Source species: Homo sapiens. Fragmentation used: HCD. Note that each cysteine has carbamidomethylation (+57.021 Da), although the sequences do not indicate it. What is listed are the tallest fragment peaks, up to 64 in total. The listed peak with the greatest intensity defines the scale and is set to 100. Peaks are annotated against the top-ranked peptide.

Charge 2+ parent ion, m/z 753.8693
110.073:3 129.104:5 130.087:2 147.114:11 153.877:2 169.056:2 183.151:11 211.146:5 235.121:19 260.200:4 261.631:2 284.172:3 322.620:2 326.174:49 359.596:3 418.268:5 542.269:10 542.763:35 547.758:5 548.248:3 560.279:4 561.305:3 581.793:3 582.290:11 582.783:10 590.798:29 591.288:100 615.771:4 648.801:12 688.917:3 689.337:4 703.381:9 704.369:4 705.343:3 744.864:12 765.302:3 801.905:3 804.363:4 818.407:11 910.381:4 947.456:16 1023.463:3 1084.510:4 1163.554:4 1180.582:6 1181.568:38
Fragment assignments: Imm-H = 110.07 | y1-H2O = 129.10 | y1-NH3 = 130.09 | y1 = 147.11 | a2 = 183.15 | b2 = 211.15 | internal PH = 235.12 | y2 = 260.20 | b3 = 326.17 | y4 = 418.27 | y10²⁺ = 542.76 | y11-H2O²⁺ = 582.29 | y11-NH3²⁺ = 582.78 | y11²⁺ = 591.29 | b12-NH3²⁺ = 615.77 | y12²⁺ = 648.80 | b6 = 689.34 | y7 = 703.38 | y13²⁺ = 705.34 | prec-H2O²⁺ = 744.86 | b7 = 804.36 | y8 = 818.41 | y9 = 947.46 | y10 = 1084.51 | y11-H2O = 1163.55 | y11 = 1181.57
Proposed peptide: PLDPHEN(+0.98)GNNGTIK
Confidence in the match: 98%
Other candidates: none found
Chemical formula: C63H99N19O24
Bonds covered: 10 of 13
Order not shown by the fragments: G8-N10, G11-T12